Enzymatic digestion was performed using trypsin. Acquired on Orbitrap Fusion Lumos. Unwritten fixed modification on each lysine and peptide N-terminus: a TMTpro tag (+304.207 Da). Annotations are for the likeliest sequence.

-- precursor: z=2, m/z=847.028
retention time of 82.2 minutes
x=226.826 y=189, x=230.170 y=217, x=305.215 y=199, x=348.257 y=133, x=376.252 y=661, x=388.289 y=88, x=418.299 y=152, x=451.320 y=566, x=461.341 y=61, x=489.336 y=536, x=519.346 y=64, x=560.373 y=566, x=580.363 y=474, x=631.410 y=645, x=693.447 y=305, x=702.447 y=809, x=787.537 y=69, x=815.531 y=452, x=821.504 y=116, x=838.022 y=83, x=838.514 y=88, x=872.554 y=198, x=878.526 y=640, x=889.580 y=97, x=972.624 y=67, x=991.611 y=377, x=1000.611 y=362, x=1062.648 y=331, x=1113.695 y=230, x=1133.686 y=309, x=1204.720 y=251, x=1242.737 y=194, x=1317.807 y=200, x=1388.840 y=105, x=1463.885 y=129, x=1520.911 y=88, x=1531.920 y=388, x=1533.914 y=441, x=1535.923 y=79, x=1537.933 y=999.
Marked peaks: {"y1 +K": 451.320, "y2 +E": 580.363, "y3 +I": 693.447, "y4 +Q": 821.504, "y5 +G": 878.526, "y6 +L": 991.611, "y7 +A": 1062.648, "y8 +A": 1133.686, "y9 +A": 1204.720, "y10 +L": 1317.807, "b1 +A": 376.252, "b2 +L": 489.336, "b3 +A": 560.373, "b4 +A": 631.410, "b5 +A": 702.447, "b6 +L": 815.531, "b7 +G": 872.554, "b8 +Q": 1000.611, "b9 +I": 1113.695, "b10 +E": 1242.737, "a1": 348.257, "a2": 461.341, "a6": 787.537, "precursor-18^2": 838.022, "precursor-17^2": 838.514, "cleaved tag": 305.215}
Suggested sequence: ALAAALGQIEK
Probability: 99%
PTMs: only the fixed ones
Elemental formula: C64[13C]14H135N15[15N]4O21
Theoretical neutral mass: 1692.0431 Da
Matched intensity: 74%
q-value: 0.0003
Observed mass: 1692.041 Da